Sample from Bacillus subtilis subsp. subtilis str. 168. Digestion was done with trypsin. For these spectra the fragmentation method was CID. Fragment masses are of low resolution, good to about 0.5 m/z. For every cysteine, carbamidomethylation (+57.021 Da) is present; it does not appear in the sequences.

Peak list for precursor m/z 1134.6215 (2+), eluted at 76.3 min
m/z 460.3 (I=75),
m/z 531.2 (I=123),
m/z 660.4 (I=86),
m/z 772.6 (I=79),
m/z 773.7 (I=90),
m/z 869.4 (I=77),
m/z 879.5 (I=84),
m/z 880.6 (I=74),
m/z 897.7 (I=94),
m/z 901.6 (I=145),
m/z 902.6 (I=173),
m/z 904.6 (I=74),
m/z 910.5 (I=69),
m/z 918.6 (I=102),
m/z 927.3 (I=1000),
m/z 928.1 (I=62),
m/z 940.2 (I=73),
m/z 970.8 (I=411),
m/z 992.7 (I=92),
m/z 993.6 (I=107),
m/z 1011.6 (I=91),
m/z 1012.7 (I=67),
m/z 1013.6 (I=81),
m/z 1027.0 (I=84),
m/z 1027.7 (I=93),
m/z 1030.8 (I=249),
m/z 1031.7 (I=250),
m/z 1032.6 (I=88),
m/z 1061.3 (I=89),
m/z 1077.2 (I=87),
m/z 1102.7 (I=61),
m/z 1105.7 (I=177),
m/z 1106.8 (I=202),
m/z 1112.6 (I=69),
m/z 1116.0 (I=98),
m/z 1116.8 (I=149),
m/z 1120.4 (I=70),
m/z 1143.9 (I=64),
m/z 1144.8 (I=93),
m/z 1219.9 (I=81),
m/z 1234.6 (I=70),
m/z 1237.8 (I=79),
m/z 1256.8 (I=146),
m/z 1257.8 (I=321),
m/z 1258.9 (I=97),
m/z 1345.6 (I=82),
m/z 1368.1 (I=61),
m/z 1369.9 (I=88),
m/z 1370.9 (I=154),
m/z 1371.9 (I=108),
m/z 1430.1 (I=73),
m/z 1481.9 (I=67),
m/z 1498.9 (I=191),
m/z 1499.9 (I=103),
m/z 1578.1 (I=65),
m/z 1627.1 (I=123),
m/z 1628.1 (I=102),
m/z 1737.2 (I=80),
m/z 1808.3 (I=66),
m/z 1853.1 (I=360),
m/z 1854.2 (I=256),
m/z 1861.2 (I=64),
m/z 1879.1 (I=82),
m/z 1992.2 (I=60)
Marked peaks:
460.3	y4+
660.4	y6+
773.7	y7+
902.6	y8+
1031.7	y9+
1144.8	y10+
1257.8	y11+
1370.9	y12+
1498.9	y13+
1627.1	y15+
1853.1	y17+
927.3	y17++
970.8	y18++
1027.0	y19++
897.7	b9+
1737.2	b16+
1808.3	b17+
1879.1	b18+
1992.2	b19+
1013.6	y9-H2O+
1481.9	y13-NH3+
879.5	b9-H2O+
992.7	b10-H2O+
993.6	b10-NH3+
1105.7	b11-H2O+
1106.8	b11-NH3+
1219.9	b12-NH3+
1861.2	b18-H2O+
1032.6	y9+ 13C
1258.9	y11+ 13C
1371.9	y12+ 13C
1499.9	y13+ 13C
1628.1	y15+ 13C
1854.2	y17+ 13C
Call: ITLSPEGAQLLLEEIQ[Deamidated]AALKE picked at isotope +1
Est. probability: 0.90
Mods: deamidation on Q16; Chemical formula: C101H171N23O35; Monoisotopic mass: 2266.2308 Da; Matched intensity: 67%; Bond coverage: 16 of 20; From protein: Putative transition state regulator Abh (abh, P39758); Protein's organism: Bacillus subtilis; Observed mass: 2267.228 Da (M+1 peak)